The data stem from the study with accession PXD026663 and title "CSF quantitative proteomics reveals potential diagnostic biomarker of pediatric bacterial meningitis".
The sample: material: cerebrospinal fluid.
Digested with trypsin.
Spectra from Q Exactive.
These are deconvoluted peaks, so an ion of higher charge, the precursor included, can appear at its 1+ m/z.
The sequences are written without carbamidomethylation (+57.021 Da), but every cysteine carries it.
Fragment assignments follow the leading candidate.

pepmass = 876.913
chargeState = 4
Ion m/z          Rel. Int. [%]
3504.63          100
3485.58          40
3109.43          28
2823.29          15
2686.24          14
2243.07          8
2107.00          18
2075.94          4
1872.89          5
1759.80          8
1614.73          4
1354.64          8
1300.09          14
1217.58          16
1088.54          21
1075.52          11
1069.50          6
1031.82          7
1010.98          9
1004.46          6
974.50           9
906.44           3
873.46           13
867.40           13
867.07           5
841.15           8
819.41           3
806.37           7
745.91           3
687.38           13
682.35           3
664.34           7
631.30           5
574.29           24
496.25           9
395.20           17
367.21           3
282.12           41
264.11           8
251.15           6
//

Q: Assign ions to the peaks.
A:
574.29 → y5+
687.38 → y6+
873.46 → y7+
974.50 → y8+
1088.54 → y9+
1217.58 → y10+
1354.64 → y11+
1759.80 → y15+
1872.89 → y16+
2107.00 → y18+
1300.09 → y22++
867.07 → y22+++
2686.24 → y23+
2823.29 → y24+
282.12 → b3+
395.20 → b4+
496.25 → b5+
682.35 → b7+
819.41 → b8+
906.44 → b9+
631.30 → b12++
806.37 → b22+++
264.11 → b3-H2O+
664.34 → b7-H2O+
1614.73 → b15-H2O+
2075.94 → b19-H2O+
367.21 → a4+
3504.63 → p+
251.15 → int(HL)
867.40 → y22+++ isotope

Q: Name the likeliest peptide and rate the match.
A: SGHLTSVHSPEEHSFINSFGHENTWIGLNDR
ID confidence: 0.99

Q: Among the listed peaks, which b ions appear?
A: b3, b4, b5, b7, b8, b9, b12 and b22.

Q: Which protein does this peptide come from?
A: Neurocan core protein (NCAN, O14594), residues 1120 to 1150.

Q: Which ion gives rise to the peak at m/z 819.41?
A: Identity of m/z 819.41: b8+ - the first 8 residues (SGHLTSVH), charge 1+.

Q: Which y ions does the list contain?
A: y5, y6, y7, y8, y9, y10, y11, y15, y16, y18, y22, y23 and y24.